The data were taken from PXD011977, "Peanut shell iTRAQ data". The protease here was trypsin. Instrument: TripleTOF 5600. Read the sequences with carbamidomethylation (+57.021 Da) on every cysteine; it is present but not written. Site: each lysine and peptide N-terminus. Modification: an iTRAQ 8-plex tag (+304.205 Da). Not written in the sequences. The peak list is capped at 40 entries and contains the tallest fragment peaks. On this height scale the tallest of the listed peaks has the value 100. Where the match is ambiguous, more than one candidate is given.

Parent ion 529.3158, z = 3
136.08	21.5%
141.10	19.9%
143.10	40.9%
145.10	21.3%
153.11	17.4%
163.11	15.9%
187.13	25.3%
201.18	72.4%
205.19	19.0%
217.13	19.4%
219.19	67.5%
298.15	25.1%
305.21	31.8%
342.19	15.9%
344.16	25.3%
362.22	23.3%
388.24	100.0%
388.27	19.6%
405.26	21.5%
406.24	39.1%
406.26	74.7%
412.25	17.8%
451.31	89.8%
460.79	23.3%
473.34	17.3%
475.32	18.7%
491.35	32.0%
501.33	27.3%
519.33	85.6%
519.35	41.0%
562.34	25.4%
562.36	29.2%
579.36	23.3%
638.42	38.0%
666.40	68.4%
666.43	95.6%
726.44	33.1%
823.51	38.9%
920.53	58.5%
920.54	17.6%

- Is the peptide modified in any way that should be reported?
  No reportable modification.

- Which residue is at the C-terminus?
  That is lysine (K).

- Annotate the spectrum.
  y(1) +K 451.31
y(2) +Q 579.36
y(3) +F 726.44
y(4) +P 823.51
y(4)²⁺ 412.25
y(5) +P 920.54
y(5)²⁺ 460.79
b(1) +T 406.26
b(2) +L 519.35
b(3) +F 666.43
y(2)-NH3 562.36
b(2)-H2O 501.33
a(2) 491.35
a(3) 638.42
FPP internal 342.19
tag ion 305.21

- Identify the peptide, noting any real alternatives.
  TLFPPFQK 0.99

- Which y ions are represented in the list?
  y1, y2, y3, y4 and y5.

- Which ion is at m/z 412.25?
  The peak at m/z 412.25 is assigned to y(4)²⁺, which represents the last 4 residues (PFQK), charge 2+.

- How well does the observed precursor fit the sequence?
  Computed m/z 529.3236, giving -14.7 ppm error.